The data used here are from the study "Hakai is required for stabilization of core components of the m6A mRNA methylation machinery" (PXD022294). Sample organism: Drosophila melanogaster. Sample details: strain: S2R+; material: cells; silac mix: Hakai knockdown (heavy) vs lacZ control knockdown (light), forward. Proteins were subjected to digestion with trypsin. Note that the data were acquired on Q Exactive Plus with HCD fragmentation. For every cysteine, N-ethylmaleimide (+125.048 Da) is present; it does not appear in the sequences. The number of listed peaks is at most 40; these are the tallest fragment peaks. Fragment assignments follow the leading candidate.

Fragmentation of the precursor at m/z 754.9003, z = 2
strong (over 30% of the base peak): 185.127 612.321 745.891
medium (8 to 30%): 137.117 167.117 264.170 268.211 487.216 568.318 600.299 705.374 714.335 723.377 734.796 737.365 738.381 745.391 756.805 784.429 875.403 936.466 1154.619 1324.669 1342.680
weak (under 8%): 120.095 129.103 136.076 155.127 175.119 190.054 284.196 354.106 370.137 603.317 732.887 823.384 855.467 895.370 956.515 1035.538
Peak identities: 185.127 y1 +R[Label:13C(6)15N(4)], 1342.680 y11, 264.170 b2 +R[Label:13C(6)15N(4)]P, 1324.669 b11, 167.117 y1-H2O, 745.891 prec-H2O++, 136.076 imm(Y)
Top hit: R[Label:13C(6)15N(4)]PHGLFITYNDR[Label:13C(6)15N(4)]
Assignment confidence: 0.40
Observed mass: 1507.786 Da